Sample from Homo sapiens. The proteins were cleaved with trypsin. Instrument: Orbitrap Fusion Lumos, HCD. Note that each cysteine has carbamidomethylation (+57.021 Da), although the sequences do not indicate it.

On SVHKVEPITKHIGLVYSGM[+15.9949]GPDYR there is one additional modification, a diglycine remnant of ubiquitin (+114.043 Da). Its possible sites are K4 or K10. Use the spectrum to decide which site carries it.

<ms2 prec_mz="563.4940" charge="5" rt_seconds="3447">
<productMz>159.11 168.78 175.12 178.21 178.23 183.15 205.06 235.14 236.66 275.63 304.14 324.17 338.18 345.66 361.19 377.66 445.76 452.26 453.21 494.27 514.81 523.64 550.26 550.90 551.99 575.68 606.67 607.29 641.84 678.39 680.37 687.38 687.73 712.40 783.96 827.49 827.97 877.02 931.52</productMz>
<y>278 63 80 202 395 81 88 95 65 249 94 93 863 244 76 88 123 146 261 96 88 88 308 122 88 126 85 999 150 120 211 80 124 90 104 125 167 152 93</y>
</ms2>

The peptide is SVHKVEPITK[+114.0429]HIGLVYSGM[+15.9949]GPDYR, with the modification on K10. There is a fit between b8(2+) at 445.76, b4 at 452.26 and b6 at 680.37 and K10, and none between b8(2+) at 445.76, b4 at 452.26 and b6 at 680.37 and K4.

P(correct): 98%
Fragment annotation: 607.29 [y5], 338.18 [y2], 550.26 [y4], 159.11 [a2], 453.21 [y3], 275.63 [y4(2+)], 345.66 [y6-64(2+)], 680.37 [b6], 877.02 [b15(2+)], 452.26 [b4], 827.49 [b14(2+)], 445.76 [b8(2+)], 494.27 [int HKVE], 304.14 [y5(2+)], 324.17 [b3], 205.06 [int GM[+15.9949]], 551.99 [b14(3+)], 377.66 [y6(2+)], 687.38 [b18(3+)], 175.12 [y1]